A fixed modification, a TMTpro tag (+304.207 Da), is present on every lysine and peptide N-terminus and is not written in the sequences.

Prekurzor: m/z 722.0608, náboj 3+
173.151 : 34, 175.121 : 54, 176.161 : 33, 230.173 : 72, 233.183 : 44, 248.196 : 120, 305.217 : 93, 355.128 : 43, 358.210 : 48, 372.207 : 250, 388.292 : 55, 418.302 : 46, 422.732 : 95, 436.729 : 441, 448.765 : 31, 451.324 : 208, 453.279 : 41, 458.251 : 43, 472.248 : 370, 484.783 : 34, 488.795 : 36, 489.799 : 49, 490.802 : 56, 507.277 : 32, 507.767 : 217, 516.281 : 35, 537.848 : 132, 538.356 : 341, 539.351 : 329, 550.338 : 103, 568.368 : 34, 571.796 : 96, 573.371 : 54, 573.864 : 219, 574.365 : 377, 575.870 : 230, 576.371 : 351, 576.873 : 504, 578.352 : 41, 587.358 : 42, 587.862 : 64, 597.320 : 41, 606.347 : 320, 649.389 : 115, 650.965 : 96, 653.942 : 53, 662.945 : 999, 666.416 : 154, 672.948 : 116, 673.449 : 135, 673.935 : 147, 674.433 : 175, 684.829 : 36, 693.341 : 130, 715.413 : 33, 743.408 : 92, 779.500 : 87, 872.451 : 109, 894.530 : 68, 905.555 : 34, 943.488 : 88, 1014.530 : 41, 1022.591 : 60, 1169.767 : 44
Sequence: TAEHEAAQQDLQSK [confident, 99%]
Elemental formula: C79[13C]14H152N22[15N]4O32
Calculated monoisotopic mass: 2163.1417 Da
Share of listed intensity explained: 39%
Backbone bonds with an ion: 11 of 13
Assignments: 305.217 = intact tag, 372.207 = b4++, 436.729 = b5++, 451.324 = y1, 472.248 = b6++, 507.767 = b7++, 538.356 = y2, 571.796 = b8++, 578.352 = a3, 606.347 = b3, 649.389 = y3-NH3, 666.416 = y3, 684.829 = b10-NH3++, 693.341 = b10++, 715.413 = a4, 743.408 = b4, 779.500 = y4, 872.451 = b5, 894.530 = y5, 943.488 = b6, 1014.530 = b7, 1022.591 = y6

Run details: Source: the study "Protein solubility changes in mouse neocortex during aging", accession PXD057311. Taxon: Mus musculus. Neocortex tissue fractions run on short gels, in-gel trypsin digestion, TMT 18-plex labelling, pooling, basic pH reverse phase fractionation, nano C18 LC-MS/MS (90 min gradient) in data-dependent HCD mode on an Orbitrap. Experimental condition: run type: fraction series; material: neocortex; fraction: basic pH fraction 42. The enzyme used for digestion was trypsin. Spectra were acquired by HCD fragmentation; the instrument was Orbitrap Exploris 480.